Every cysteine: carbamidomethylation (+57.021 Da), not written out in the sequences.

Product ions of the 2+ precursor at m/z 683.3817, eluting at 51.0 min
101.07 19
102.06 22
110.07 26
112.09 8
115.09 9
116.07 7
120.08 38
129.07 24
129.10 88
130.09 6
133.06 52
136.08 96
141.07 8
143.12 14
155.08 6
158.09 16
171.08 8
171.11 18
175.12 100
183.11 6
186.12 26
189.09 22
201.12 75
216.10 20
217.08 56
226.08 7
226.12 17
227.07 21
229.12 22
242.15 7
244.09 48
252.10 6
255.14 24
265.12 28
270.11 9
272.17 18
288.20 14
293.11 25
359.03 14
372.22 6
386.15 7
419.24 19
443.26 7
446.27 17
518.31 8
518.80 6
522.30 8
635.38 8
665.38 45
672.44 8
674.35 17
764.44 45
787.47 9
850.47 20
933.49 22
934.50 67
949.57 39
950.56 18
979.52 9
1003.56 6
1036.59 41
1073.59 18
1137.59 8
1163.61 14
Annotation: {"112.09": "R-NH3 immonium", "120.08": "F immonium", "158.09": "y(1)-NH3+", "175.12": "y(1)+", "189.09": "a(2)+", "217.08": "b(2)+", "255.14": "y(2)-NH3+", "272.17": "y(2)+", "372.22": "SGKV internal", "419.24": "y(3)+", "518.31": "y(4)+", "518.80": "y(9)++", "665.38": "y(5)+", "764.44": "y(6)+", "949.57": "y(8)+", "1036.59": "y(9)+"}
Peptide call: TDLSGKVFVFPR
Assignment confidence: 0.99
Molecular formula: C64H100N16O17
Theoretical neutral mass: 1364.7452 Da
Precursor error: +2.6 ppm
Intensity explained: 33%
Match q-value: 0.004
Protein: Serum amyloid P-component (APCS, P02743)
Protein positions: 21-32
Organism: Homo sapiens
Measured neutral mass: 1364.749 Da
Specificity: one end was not made by the enzyme

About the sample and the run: Sample source (organism): Homo sapiens. Conditions of this sample: material: skin, forearm (sun-exposed). The protease used was trypsin. Tandem mass spectra were obtained on LTQ Orbitrap Velos.